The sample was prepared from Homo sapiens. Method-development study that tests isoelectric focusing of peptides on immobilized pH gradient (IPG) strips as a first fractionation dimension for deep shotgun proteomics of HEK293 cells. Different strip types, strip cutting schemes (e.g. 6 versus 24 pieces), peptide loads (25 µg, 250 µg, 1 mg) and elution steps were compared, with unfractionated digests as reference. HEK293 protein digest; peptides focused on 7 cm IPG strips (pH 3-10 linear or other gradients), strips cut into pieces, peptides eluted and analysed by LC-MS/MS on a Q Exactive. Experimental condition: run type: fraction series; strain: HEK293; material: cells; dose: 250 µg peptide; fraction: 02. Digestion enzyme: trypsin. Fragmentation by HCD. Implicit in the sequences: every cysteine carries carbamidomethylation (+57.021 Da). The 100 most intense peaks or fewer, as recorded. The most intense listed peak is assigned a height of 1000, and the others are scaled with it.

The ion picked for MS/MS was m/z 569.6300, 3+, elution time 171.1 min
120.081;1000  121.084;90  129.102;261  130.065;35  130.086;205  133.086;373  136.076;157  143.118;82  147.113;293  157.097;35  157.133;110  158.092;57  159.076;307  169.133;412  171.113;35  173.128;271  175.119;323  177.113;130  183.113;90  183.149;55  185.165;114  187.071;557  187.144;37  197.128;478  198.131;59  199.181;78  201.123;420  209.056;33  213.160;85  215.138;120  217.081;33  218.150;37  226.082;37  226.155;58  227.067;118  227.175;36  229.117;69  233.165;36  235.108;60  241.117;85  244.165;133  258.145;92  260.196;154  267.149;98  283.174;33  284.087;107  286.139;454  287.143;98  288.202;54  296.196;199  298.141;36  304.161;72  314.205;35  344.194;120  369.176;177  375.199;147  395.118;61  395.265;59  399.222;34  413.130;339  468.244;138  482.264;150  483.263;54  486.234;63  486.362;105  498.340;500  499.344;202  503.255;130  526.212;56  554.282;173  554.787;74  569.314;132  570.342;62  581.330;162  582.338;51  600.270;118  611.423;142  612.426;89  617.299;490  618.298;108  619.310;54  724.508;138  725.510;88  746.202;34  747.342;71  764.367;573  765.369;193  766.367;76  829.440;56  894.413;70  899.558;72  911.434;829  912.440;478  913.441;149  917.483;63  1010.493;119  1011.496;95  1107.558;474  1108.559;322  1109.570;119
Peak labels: y1 = 175.12, y2 = 304.16, y3 = 375.20, y4 = 503.26, y5 = 617.30, y6 = 764.37, y7 = 911.43, y9 = 1107.56, y9^2 = 554.28, b2 = 187.07, b3 = 286.14, b4 = 399.22, y1-NH3 = 158.09, y4-NH3 = 486.23, y5-NH3 = 600.27, y6-NH3 = 747.34, y7-NH3 = 894.41, b5-H2O = 482.26, b6-H2O = 581.33, a2 = 159.08, a3 = 258.15, internal AV-CO = 143.12, internal VP-CO = 169.13, internal AV = 171.11, internal TV-CO = 173.13, internal TV-H2O = 183.11, internal VI-CO = 185.17, internal IT-CO = 187.14, internal VP = 197.13, internal TV = 201.12, internal VI = 213.16, internal IT = 215.14, internal VPV = 296.20, internal VIT = 314.21, internal PVF = 344.19, imm. F = 120.08, imm. F M+1 = 121.08, internal VP M+1 = 198.13, b3 M+1 = 287.14, b5-H2O M+1 = 483.26, y9^2 M+1 = 554.79, b6-H2O M+1 = 582.34, y5 M+1 = 618.30, y6 M+1 = 765.37, y6 M+2 = 766.37, y7 M+1 = 912.44, y7 M+2 = 913.44, y9 M+1 = 1108.56, y9 M+2 = 1109.57
Top hit: DAVITVPVFFNQAER isolated at M+1
Reliability: good
PTMs: none; Monoisotopic mass: 1704.8835 Da; Share of listed intensity explained: 65%; Protein: Hypoxia up-regulated protein 1 (HYOU1, Q9Y4L1); Residues: 171-185; Protein's organism: Homo sapiens; Observed mass: 1705.868 Da (M+1 peak)